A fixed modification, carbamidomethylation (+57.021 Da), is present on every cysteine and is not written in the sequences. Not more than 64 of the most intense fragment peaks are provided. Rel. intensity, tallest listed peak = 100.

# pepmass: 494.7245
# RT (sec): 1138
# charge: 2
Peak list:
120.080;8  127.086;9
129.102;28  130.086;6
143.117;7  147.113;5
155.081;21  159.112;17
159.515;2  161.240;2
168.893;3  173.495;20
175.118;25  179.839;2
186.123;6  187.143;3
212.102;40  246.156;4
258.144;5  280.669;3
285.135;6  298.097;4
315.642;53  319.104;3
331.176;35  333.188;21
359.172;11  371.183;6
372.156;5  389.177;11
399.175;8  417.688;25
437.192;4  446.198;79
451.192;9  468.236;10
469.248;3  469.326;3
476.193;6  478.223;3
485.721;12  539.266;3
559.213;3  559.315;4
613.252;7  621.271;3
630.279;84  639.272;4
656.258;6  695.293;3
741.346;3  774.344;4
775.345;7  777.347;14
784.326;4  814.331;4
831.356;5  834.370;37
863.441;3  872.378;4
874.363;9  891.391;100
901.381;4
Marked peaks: y1+ = 175.118; y2+ = 246.156; y3+ = 333.188; y5+ = 630.279; y5++ = 315.642; y6+ = 777.347; y6++ = 389.177; y7+ = 834.370; y7++ = 417.688; y8+ = 891.391; y8++ = 446.198; b2+ = 155.081; b3+ = 212.102; b4+ = 359.172; b6+ = 656.258; b7++ = 372.156; b8+ = 814.331; y4-NH3+ = 476.193; y5-NH3+ = 613.252; y8-NH3+ = 874.363; y8-H2O++ = 437.192; b5-H2O+ = 478.223; a2+ = 127.086; a4+ = 331.176; precursor-H2O++ = 485.721; int FH = 285.135; int HC = 298.097; int GGFH = 399.175; immonium F = 120.080
Peptide matches: {"PGGFHCSAR": 0.99}
Modifications: only the fixed ones
Theoretical neutral mass: 987.4345 Da
Precursor error: -0.0 ppm
Intensity explained: 77%
Protein's organism: Mus musculus
Precursor neutral mass: 987.434 Da
Specificity: one end was not made by the enzyme
Order taken from the database: H5-C6

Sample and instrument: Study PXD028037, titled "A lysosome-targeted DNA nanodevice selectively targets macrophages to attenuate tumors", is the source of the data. The sample originates from Mus musculus. Enzyme: trypsin. Fragment spectra were generated by HCD and measured on Orbitrap Fusion Lumos.